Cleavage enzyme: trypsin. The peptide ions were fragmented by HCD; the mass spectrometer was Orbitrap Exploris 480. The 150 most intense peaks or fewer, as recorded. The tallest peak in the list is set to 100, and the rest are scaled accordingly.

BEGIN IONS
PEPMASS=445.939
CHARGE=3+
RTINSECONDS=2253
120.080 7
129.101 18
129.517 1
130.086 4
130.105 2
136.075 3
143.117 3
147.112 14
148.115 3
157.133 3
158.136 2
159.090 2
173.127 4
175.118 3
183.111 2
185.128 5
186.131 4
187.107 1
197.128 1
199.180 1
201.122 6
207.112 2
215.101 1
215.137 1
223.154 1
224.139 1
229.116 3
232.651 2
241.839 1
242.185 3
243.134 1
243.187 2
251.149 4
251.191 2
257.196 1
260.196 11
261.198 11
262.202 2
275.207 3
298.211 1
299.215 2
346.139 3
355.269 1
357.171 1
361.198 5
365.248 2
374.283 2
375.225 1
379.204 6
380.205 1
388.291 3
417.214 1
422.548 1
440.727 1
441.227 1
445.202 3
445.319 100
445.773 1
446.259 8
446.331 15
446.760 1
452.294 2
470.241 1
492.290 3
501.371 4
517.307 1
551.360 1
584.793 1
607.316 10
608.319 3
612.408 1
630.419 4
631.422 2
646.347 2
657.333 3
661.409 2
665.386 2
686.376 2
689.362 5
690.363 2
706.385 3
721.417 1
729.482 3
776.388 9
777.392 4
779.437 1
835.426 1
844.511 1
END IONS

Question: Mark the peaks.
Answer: 147.112 y1; 275.207 y2; 388.291 y3; 501.371 y4; 251.191 y4++; 630.419 y5; 729.482 y6; 365.248 y6++; 844.511 y7; 251.149 b2; 379.204 b3; 492.290 b4; 607.316 b5; 706.385 b6; 835.426 b7; 129.101 y1-H2O; 130.086 y1-NH3; 257.196 y2-H2O; 612.408 y5-H2O; 361.198 b3-H2O; 689.362 b6-NH3; 223.154 a2; 355.269 internal LLK; 130.105 y1-H2O isotope; 148.115 y1 isotope; 380.205 b3 isotope; 608.319 b5 isotope; 631.422 y5 isotope; 690.363 b6-NH3 isotope

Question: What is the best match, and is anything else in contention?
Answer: HLQIDVELLKK - 99%

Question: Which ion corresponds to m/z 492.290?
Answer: m/z 492.290 is due to b4, that is, the first 4 residues (HLQI), charge 1+.